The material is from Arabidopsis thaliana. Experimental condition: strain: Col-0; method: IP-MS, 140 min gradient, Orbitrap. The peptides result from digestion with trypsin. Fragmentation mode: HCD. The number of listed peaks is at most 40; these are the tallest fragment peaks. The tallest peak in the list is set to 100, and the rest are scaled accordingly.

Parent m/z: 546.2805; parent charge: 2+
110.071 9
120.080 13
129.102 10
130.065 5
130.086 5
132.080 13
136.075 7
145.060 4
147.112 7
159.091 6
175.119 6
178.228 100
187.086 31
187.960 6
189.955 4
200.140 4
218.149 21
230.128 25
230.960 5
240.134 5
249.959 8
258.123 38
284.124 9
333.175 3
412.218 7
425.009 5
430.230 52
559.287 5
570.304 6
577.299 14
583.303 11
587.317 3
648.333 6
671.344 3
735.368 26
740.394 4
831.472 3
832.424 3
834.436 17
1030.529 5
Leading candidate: AWVSAFPDAK [99%]
Modified residues: none
Calculated monoisotopic mass: 1090.5447 Da
Explained intensity: 52%
Measured neutral mass: 1090.546 Da
What each peak is: imm. F = 120.08 | y(1)-H2O = 129.10 | y(1)-NH3 = 130.09 | y(1) = 147.11 | imm. W = 159.09 | y(2)-H2O = 200.14 | y(2) = 218.15 | a(2) = 230.13 | b(2) = 258.12 | int PDA = 284.12 | y(3) = 333.18 | y(4)-H2O = 412.22 | y(4) = 430.23 | y(5)-H2O = 559.29 | y(5) = 577.30 | y(6) = 648.33 | y(7) = 735.37 | y(8) = 834.44